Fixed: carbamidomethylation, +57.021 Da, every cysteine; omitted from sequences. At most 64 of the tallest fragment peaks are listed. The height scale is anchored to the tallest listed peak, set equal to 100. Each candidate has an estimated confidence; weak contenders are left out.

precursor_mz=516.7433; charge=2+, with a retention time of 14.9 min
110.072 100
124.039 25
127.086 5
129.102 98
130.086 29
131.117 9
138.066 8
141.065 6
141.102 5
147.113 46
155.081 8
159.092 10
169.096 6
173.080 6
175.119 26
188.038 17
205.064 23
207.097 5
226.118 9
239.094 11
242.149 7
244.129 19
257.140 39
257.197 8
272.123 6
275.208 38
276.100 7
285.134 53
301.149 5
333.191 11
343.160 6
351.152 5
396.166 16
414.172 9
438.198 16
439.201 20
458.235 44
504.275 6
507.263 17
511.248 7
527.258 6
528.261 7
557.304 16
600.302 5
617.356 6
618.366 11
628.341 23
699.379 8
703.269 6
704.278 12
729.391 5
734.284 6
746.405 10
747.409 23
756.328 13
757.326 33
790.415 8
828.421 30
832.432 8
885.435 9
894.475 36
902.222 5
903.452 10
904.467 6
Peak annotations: 175.119 is y1 +R; 458.235 is y4 +PAD; 557.304 is y5 +V; 628.341 is y6 +A; 828.421 is y8 +AE; 205.064 is b2 +GM[+15.9949]; 276.100 is b3 +A; 141.065 is b2-CH4SO; 511.248 is b6-CH4SO
Matches: {"GM[+15.9949]AEAVPADR": 0.99}
Mods: oxidation on M2
Chemical formula: C41H69N13O16S
Precursor error: +1.4 ppm
Explained intensity: 17%
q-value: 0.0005
Source protein: THUMP domain-containing proteins (A0A0F7SRN9)
Residues: 220-229
Order not shown by the fragments: G1-M2, P7-D9
Further peaks fit a co-eluting peptide: HFELGGDKK (2+, m/z 515.77): 147.113 is y1; 275.208 is y2; 285.134 is b2; 504.275 is y5; 527.258 is b4; 746.405 is y7; 756.328 is b7

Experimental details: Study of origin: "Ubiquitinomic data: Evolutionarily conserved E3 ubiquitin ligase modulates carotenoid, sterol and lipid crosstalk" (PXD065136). Organism of origin: Phaffia rhodozyma. Experimental condition: strain: CBS 6938; material: cells; time: 12 h culture; extract: K-ε-GG ubiquitin remnant peptide enrichment. Proteolysis was carried out with trypsin. Fragmentation by HCD; spectra measured on Q Exactive HF-X.